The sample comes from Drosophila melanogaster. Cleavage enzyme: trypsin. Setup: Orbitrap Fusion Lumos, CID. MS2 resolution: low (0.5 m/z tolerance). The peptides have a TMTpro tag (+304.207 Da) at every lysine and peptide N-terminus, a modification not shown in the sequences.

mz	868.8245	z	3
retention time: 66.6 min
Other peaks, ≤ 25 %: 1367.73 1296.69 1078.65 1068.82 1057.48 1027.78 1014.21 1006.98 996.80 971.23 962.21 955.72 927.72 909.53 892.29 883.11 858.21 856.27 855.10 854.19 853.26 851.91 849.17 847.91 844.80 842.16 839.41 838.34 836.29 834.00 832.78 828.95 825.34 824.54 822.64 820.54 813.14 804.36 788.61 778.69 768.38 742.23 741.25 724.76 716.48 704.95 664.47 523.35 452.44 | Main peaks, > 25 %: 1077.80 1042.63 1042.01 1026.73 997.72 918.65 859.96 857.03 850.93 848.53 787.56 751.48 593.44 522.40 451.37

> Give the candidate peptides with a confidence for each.
IANLAPAAPAGGSSAAASASAAAK
Match confidence: confident
Alternatives: none

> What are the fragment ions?
| m/z | ion |
|---|---|
| 1077.80 | b(23)++ |
| 997.72 | b(21)-H2O++ |
| 1042.01 | b(22)++ |
| 918.65 | b(19)-H2O++ |
| 787.56 | b(5) |
| 451.37 | y(1) |
| 522.40 | y(2) |
| 593.44 | y(3) |
| 1026.73 | b(8) |
| 848.53 | b(17)++ |
| 751.48 | y(5) |
| 664.47 | y(4) |
| 822.64 | y(6) |
| 909.53 | y(7) or y(19)++ |
| 813.14 | b(16)++ |
| 962.21 | b(20)-H2O++ |
| 927.72 | b(19)++ |
| 892.29 | b(18)++ |
| 971.23 | b(20)++ |
| 788.61 | b(5) iso1 |
| 1296.69 | y(12) |
| 1027.78 | b(8) iso1 |
| 523.35 | y(2) iso1 |
| 883.11 | b(18)-H2O++ |
| 955.72 | b(7) |
| 716.48 | b(4) |
| 452.44 | y(1) iso1 |
| 1068.82 | b(23)-H2O++ |

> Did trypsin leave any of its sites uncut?
No.

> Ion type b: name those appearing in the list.
b4, b5, b7, b8, b16, b17, b18, b19, b20, b22 and b23.